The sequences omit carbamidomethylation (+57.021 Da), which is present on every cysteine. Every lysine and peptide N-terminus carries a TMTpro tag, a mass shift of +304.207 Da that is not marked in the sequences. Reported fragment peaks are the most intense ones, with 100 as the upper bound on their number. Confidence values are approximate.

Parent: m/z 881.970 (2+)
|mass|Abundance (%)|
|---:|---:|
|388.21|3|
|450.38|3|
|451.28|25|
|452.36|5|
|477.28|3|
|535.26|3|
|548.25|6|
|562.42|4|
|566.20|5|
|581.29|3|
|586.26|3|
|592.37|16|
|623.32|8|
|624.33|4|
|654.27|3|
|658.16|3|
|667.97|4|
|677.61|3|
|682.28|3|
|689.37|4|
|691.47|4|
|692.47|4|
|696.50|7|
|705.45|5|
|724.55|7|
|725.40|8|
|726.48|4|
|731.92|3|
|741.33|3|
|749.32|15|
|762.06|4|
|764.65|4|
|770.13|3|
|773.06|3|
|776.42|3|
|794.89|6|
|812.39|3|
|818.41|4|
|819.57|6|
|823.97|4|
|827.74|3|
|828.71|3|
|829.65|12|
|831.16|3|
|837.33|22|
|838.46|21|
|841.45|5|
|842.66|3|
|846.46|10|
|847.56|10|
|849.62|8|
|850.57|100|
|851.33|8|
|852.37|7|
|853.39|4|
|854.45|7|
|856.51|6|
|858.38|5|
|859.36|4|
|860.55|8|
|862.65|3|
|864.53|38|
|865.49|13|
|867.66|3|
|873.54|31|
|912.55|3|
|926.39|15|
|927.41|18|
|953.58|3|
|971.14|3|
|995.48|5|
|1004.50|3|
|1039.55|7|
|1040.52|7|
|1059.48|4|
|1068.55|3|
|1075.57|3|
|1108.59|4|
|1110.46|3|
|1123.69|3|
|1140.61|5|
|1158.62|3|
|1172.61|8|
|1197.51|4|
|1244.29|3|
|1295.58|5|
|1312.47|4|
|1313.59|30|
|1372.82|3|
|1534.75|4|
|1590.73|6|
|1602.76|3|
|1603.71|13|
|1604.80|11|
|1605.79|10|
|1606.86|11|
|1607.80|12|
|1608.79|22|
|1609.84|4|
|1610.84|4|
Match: SSSSGTDLTGDK (confidence 85%)
Mods: only the fixed ones | Calculated mass: 1761.9242 Da | Backbone bonds with an ion: 5 of 11 | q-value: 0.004 | Protein: C-Jun-amino-terminal kinase-interacting protein 4 (SPAG9, O60271) | Peptide ends: one end was not made by the enzyme | Residues whose order the peaks leave open: S1-S4, G5-D7, G10-D11
Assigned peaks:
mz,ion
451.28,y1+ or a2+
623.32,y3+
624.33,y3+ iso1
682.28,a5+
724.55,y4+
837.33,y5+
926.39,b7+
1039.55,b8+
1110.46,y8+
1140.61,b9+
1312.47,b11+

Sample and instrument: Origin (species): Homo sapiens. Experimental condition: strain: HEK293; material: streptavidin pulldown of cell lysate; extract: biotinylated proteins (BASU proximity labelling, streptavidin enrichment); mixed conditions: ZIKV sfRNA-BoxB or control RNA motif, Zika virus or mock infection. Cleavage enzyme: trypsin. Acquisition: CID on Q Exactive HF. MS2 resolution: low (0.5 m/z tolerance).